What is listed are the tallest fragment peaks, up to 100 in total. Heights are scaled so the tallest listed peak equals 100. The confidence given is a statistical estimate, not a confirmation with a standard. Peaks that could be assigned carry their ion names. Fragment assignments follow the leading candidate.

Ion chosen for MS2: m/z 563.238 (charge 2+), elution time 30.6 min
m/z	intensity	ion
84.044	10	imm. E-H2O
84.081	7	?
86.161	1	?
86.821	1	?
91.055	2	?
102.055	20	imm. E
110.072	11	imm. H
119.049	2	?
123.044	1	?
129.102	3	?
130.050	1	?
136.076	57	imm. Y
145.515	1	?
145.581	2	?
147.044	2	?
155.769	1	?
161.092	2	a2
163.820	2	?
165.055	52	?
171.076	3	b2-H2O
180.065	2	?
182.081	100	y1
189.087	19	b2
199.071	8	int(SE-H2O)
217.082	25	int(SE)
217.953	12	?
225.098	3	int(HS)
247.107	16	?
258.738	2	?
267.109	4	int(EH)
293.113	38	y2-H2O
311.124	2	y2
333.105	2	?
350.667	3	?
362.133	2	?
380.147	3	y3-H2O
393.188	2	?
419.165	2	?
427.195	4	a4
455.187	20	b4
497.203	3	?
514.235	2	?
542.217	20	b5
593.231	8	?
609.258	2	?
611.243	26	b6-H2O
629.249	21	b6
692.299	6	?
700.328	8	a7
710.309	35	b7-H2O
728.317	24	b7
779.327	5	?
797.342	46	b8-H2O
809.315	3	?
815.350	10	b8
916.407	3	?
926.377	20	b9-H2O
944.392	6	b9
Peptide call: STEHSSVSEY, 0.99
Mods: none
Formula: C46H68N12O21
Calculated mass: 1124.4622 Da
Bonds covered: 7 of 9
Protein's organism: Homo sapiens
Residues whose order the peaks leave open: S1-T2, E3-H4

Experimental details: Source species: Homo sapiens. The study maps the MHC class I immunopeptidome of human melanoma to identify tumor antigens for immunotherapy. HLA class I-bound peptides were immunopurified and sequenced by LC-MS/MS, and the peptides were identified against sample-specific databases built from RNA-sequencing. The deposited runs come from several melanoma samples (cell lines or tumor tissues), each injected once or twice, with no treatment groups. Sample details: extract: MHC class I immunoprecipitated peptides. Enzyme: none (no digestion step). Instrument of acquisition: orbitrap.